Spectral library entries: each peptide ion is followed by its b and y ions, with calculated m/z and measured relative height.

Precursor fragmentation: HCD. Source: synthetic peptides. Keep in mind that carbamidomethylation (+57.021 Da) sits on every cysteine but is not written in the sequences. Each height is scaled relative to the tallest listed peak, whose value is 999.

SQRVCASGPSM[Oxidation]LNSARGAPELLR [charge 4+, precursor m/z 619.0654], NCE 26
[175.119, 30][y1] [216.098, 40][b2] [314.195, 30][y5(2+)]
[316.153, 90][b5(2+)] [351.671, 90][b6(2+)] [372.199, 40][b3]
[395.187, 110][b7(2+)] [401.287, 30][y3] [423.698, 140][b8(2+)]
[471.267, 50][b4] [472.224, 20][b9(2+)] [491.793, 20][y9(2+)]
[515.740, 20][b10(2+)] [535.309, 50][y10(2+)] [543.291, 999][y15(3+)]
[562.298, 380][y16(3+)] [589.258, 30][b11(2+)] [591.309, 110][y17(3+)]
[592.331, 330][y11(2+)] [627.382, 80][y5] [631.298, 90][b5]
[648.873, 310][y12(2+)] [702.335, 170][b6] [722.390, 240][y13(2+)]
[753.388, 100][y21(3+)] [765.906, 390][y14(2+)] [789.367, 280][b7]
[814.433, 619][y15(2+)] [842.944, 490][y16(2+)] [846.389, 420][b8]
[886.460, 230][y17(2+)] [921.978, 70][y18(2+)] [1030.474, 20][b10]

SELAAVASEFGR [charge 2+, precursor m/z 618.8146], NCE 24
[175.119, 20][y1] [217.082, 559][b2] [232.140, 60][y2]
[330.166, 549][b3] [379.209, 120][y3] [383.198, 90][y7(2+)]
[401.203, 330][b4] [418.717, 20][y8(2+)] [454.235, 210][y9(2+)]
[472.240, 390][b5] [508.251, 110][y4] [510.777, 140][y10(2+)]
[571.309, 220][b6] [595.283, 460][y5] [642.346, 80][b7]
[666.321, 999][y6] [729.378, 20][b8] [765.389, 589][y7]
[836.426, 549][y8] [907.463, 390][y9] [1020.547, 130][y10]

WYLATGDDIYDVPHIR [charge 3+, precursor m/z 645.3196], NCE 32
[175.119, 80][y1] [213.135, 10][y3(2+)] [261.661, 110][y4(2+)]
[288.203, 50][y2] [311.195, 20][y5(2+)] [350.150, 290][b2]
[425.262, 70][y3] [450.240, 40][y7(2+)] [463.234, 80][b3]
[522.315, 999][y4] [534.271, 20][b4] [621.383, 360][y5]
[650.320, 30][y11(2+)] [692.340, 10][b6] [700.844, 50][y12(2+)]
[736.410, 330][y6] [792.904, 20][y14(2+)] [899.473, 440][y7]
[922.394, 40][b8] [1012.557, 70][y8] [1127.584, 50][y9]
[1242.611, 30][y10] [1299.633, 60][y11] [1400.680, 30][y12]
[1471.718, 20][y13]

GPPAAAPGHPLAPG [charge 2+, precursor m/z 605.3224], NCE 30
[155.081, 879][b2] [173.092, 709][y2] [244.129, 160][y3]
[252.134, 310][b3] [323.171, 270][b4] [394.208, 410][b5]
[454.266, 200][y5] [465.246, 460][b6] [483.761, 50][b11(2+)]
[519.280, 70][b12(2+)] [528.285, 80][y12(2+)] [576.812, 70][y13(2+)]
[591.325, 30][y6] [745.399, 619][y8] [756.379, 100][b9]
[816.436, 350][y9] [887.473, 260][y10] [958.510, 180][y11]
[966.516, 60][b11] [1037.553, 310][b12] [1055.563, 999][y12]

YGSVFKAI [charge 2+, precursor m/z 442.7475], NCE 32
[132.102, 659][y1] [203.139, 180][y2] [221.092, 999][b2]
[308.124, 350][b3] [331.234, 859][y3] [478.302, 799][y4]
[577.371, 120][y5] [664.403, 200][y6] [721.424, 559][y7]
[753.393, 60][b7]

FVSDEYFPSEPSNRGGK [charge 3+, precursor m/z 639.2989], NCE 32
[147.113, 10][y1] [247.144, 240][b2] [334.176, 20][b3]
[358.196, 100][y7(2+)] [466.233, 10][y9(2+)] [514.760, 390][y10(2+)]
[588.294, 220][y11(2+)] [618.332, 50][y6] [669.826, 90][y12(2+)]
[715.385, 559][y7] [734.347, 70][y13(2+)] [791.860, 50][y14(2+)]
[835.376, 370][y15(2+)] [844.427, 80][y8] [884.910, 50][y16(2+)]
[931.459, 140][y9] [1028.512, 999][y10] [1175.580, 160][y11]

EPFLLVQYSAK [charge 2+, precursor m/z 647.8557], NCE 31
[147.113, 90][y1] [218.150, 90][y2] [227.103, 50][b2]
[305.182, 260][y3] [374.171, 50][b3] [461.274, 10][y8(2+)]
[468.245, 380][y4] [487.255, 40][b4] [583.334, 80][y10(2+)]
[596.304, 420][y5] [600.339, 20][b5] [695.372, 999][y6]
[808.456, 839][y7] [921.540, 230][y8] [1068.609, 180][y9]

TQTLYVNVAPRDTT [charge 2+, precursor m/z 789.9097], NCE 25
[230.114, 444][b2] [331.161, 266][b3] [444.245, 155][b4]
[492.241, 44][y4] [589.294, 999][y5] [607.309, 111][b5]
[660.331, 733][y6] [675.357, 44][y12(2+)] [706.377, 89][b6]
[730.381, 67][b13(2+)] [739.386, 22][y13(2+)] [759.400, 200][y7]
[820.420, 44][b7] [873.442, 599][y8] [919.488, 133][b8]
[972.511, 621][y9] [990.525, 111][b9] [1135.574, 599][y10]
[1248.658, 178][y11] [1349.706, 333][y12]

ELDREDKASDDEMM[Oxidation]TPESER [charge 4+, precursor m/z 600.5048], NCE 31
[175.119, 110][y1] [243.134, 30][b2] [304.162, 20][y2]
[309.148, 350][y5(2+)] [322.156, 30][b5(2+)] [359.672, 30][y6(2+)]
[391.194, 160][y3] [443.717, 20][b7(2+)] [479.235, 60][b8(2+)]
[514.262, 30][b4] [520.236, 210][y4] [522.751, 40][b9(2+)]
[580.265, 320][b10(2+)] [617.289, 999][y5] [637.778, 140][b11(2+)]
[643.305, 50][b5] [670.275, 20][b17(3+)] [681.286, 30][y17(3+)]
[702.300, 340][b12(2+)] [718.337, 230][y6] [758.332, 110][b6]
[767.820, 190][b13(2+)] [841.338, 40][b14(2+)] [865.372, 50][y7]
[886.427, 60][b7] [957.464, 40][b8] [1159.523, 20][b10]
[1274.550, 20][b11]

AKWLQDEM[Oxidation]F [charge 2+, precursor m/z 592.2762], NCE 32
[166.086, 899][y1] [200.139, 999][b2] [313.122, 909][y2]
[371.698, 60][b6(2+)] [386.219, 669][b3] [436.219, 70][b7(2+)]
[442.164, 80][y3] [499.303, 659][b4] [557.191, 90][y4]
[627.361, 260][b5] [685.250, 160][y5] [742.388, 360][b6]
[871.431, 559][b7] [1018.466, 170][b8]

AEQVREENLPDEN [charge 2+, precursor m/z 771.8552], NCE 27
[133.061, 20][y1] [201.087, 40][b2] [262.103, 50][y2]
[329.146, 50][b3] [377.130, 20][y3] [428.214, 10][b4]
[474.183, 999][y4] [478.725, 50][b8(2+)] [535.267, 60][b9(2+)]
[583.794, 20][b10(2+)] [584.315, 40][b5] [587.267, 70][y5]
[641.307, 20][b11(2+)] [705.828, 30][b12(2+)] [713.358, 20][b6]
[842.400, 60][b7] [956.443, 150][b8] [1069.527, 989][b9]
[1115.496, 20][y9] [1214.565, 10][y10] [1281.607, 40][b11]